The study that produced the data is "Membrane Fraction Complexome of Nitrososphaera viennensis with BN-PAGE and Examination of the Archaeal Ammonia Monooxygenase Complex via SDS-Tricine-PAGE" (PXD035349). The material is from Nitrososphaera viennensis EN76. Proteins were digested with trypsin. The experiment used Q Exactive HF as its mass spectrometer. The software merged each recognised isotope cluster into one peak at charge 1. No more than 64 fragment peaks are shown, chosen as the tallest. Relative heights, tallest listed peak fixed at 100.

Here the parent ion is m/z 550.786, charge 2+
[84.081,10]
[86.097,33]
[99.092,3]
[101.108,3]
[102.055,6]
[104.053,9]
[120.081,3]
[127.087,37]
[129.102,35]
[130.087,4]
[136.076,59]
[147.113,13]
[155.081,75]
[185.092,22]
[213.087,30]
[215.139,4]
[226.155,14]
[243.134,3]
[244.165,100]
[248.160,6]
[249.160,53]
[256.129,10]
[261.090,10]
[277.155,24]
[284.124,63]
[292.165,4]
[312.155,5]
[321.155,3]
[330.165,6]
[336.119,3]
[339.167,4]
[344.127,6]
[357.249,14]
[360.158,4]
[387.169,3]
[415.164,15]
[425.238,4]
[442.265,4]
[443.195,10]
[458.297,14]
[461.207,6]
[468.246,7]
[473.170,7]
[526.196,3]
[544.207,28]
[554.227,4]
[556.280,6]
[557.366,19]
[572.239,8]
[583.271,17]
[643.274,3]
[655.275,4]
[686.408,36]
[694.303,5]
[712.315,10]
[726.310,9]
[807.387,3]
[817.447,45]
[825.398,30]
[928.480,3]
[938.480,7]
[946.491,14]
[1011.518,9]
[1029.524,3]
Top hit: [Delta:H(2)C(2)]-AGEMEVTLPK (65%)
Precursor neutral mass: 1099.557 Da
Fragment matches: 84.081 (immonium K-NH3); 86.097 (immonium L/I); 101.108 (immonium K); 102.055 (immonium E); 104.053 (immonium M); 127.087 (a2); 129.102 (y1-H2O); 130.087 (y1-NH3); 147.113 (y1); 155.081 (b2); 215.139 (internal TL); 226.155 (y2-H2O); 244.165 (y2); 256.129 (a3); 261.090 (internal EM); 284.124 (b3); 312.155 (internal EVT-H2O); 330.165 (internal EVT); 357.249 (y3); 360.158 (internal MEV); 387.169 (a4); 415.164 (b4); 458.297 (y4); 461.207 (internal MEVT); 526.196 (b5-H2O); 544.207 (b5); 557.366 (y5); 643.274 (b6); 686.408 (y6); 726.310 (b7-H2O); 817.447 (y7); 928.480 (y8-H2O); 946.491 (y8)